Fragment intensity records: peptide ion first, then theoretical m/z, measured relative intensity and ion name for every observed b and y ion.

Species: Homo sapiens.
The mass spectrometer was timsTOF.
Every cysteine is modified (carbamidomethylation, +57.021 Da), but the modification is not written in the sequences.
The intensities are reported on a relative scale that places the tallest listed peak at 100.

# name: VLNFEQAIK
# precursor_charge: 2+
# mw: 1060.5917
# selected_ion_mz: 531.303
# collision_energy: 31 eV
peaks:
(213.160 24) (b2);
(327.203 17) (b3);
(331.234 16) (y3);
(459.293 29) (y4);
(588.335 25) (y5);
(731.372 22) (b6);
(735.404 58) (y6);
(849.446 100) (y7);
(962.531 4) (y8)

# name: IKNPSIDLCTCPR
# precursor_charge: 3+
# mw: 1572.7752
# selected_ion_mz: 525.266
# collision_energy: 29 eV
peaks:
(356.229 99) (b3);
(533.250 100) (y4);
(693.281 66) (y5);
(768.425 99) (b7);
(806.365 33) (y6);
(881.509 82) (b8);
(921.392 40) (y7)

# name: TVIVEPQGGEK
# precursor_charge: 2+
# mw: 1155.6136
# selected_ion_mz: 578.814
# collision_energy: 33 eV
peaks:
(201.123 88) (b2);
(314.207 43) (b3);
(390.198 73) (y4);
(518.257 74) (y5);
(615.310 58) (y6);
(744.352 96) (y7);
(843.421 100) (y8);
(956.505 8) (y9)

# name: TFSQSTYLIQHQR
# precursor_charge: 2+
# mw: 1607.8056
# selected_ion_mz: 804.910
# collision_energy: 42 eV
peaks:
(440.236 56) (y3);
(464.214 56) (b4);
(568.295 76) (y4);
(681.379 100) (y5);
(794.463 86) (y6);
(957.526 44) (y7);
(1058.574 74) (y8);
(1145.606 28) (y9);
(1273.665 66) (y10)

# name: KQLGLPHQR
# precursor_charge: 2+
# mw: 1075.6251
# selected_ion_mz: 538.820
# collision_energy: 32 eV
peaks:
(370.245 41) (b3);
(427.266 30) (b4);
(440.236 56) (y3);
(537.289 90) (y4);
(540.350 43) (b5);
(650.373 40) (y5);
(707.395 79) (y6);
(774.462 34) (b7);
(820.479 100) (y7);
(948.537 63) (y8)

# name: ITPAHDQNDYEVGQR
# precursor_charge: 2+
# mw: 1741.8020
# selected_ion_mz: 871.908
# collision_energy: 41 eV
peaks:
(360.199 12) (y3);
(383.229 100) (b4);
(459.267 71) (y4);
(520.288 49) (b5);
(588.310 53) (y5);
(635.315 78) (b6);
(751.373 79) (y6);
(763.373 45) (b7);
(877.416 82) (b8);
(980.443 49) (y8);
(992.443 93) (b9);
(1108.502 35) (y9);
(1223.529 68) (y10);
(1360.588 28) (y11);
(1383.618 61) (b12);
(1431.625 33) (y12);
(1528.677 52) (y13)

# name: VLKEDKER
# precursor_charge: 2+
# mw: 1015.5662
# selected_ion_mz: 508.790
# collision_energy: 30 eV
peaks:
(304.162 14) (y2);
(432.257 63) (y3);
(547.283 20) (y4);
(585.324 59) (b5);
(676.326 69) (y5);
(804.421 100) (y6);
(917.505 25) (y7)

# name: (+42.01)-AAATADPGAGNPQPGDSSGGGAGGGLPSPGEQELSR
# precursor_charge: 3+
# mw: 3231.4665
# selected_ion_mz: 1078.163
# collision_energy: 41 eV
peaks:
(357.177 34) (b4);
(428.214 19) (b5);
(458.230 49) (y8 2+);
(504.278 37) (y4);
(543.241 27) (b6);
(550.273 100) (y10 2+);
(606.815 51) (y11 2+);
(640.294 22) (b7);
(761.379 16) (y6);
(768.352 33) (b9);
(784.887 22) (y17 2+);
(813.398 26) (y18 2+);
(825.374 32) (b10);
(856.914 15) (y19 2+);
(915.453 23) (y8);
(939.417 35) (b11);
(1034.980 24) (y23 2+);
(1099.538 38) (y10);
(1147.536 21) (y25 2+);
(1164.528 26) (b13);
(1233.068 22) (y27 2+);
(1345.624 78) (y30 2+);
(1403.137 30) (y31 2+)

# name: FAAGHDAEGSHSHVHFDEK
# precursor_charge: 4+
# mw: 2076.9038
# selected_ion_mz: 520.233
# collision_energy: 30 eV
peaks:
(276.155 47) (y2);
(391.182 33) (y3);
(456.222 71) (y7 2+);
(499.738 47) (y8 2+);
(538.251 34) (y4);
(640.294 79) (y11 2+);
(670.294 18) (b7);
(675.310 40) (y5);
(704.816 43) (y12 2+);
(740.334 37) (y13 2+);
(774.378 79) (y6);
(797.848 29) (y14 2+);
(894.888 41) (y16 2+);
(901.885 100) (b17 2+);
(911.437 46) (y7);
(998.469 25) (y8)

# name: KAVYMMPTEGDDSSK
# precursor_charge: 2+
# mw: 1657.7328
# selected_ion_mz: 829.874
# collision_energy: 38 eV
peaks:
(593.312 100) (b5);
(608.252 50) (y6);
(724.352 61) (b6);
(935.395 33) (y9);
(1197.476 35) (y11);
(1459.608 32) (y13)

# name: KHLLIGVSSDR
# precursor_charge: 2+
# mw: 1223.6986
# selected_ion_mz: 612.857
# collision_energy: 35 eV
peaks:
(266.161 33) (b2);
(377.178 19) (y3);
(379.245 36) (b3);
(464.210 38) (y4);
(492.329 12) (b4);
(563.278 27) (y5);
(605.413 32) (b5);
(620.300 100) (y6);
(662.435 37) (b6);
(733.384 43) (y7);
(761.503 34) (b7);
(846.468 63) (y8);
(959.552 37) (y9)

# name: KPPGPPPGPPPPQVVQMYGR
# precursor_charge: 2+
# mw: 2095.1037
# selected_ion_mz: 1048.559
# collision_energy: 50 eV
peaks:
(671.388 94) (b7);
(728.409 100) (b8);
(1174.604 17) (y10);
(1271.656 85) (y11);
(1522.783 17) (y14)

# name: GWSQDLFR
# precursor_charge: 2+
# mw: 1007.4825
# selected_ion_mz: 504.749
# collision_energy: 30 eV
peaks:
(244.108 17) (b2);
(322.187 13) (y2);
(331.140 42) (b3);
(435.271 25) (y3);
(550.298 49) (y4);
(678.357 35) (y5);
(765.389 100) (y6)

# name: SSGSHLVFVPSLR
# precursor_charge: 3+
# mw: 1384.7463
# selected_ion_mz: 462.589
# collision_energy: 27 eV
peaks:
(236.648 33) (y4 2+);
(375.235 17) (y3);
(409.250 8) (y7 2+);
(456.184 47) (b5);
(472.288 100) (y4);
(569.268 31) (b6);
(571.356 27) (y5);
(606.348 30) (y11 2+);
(649.864 17) (y12 2+);
(668.336 30) (b7);
(718.425 23) (y6);
(815.405 10) (b8);
(817.493 4) (y7);
(914.473 24) (b9);
(930.577 23) (y8);
(1067.636 18) (y9)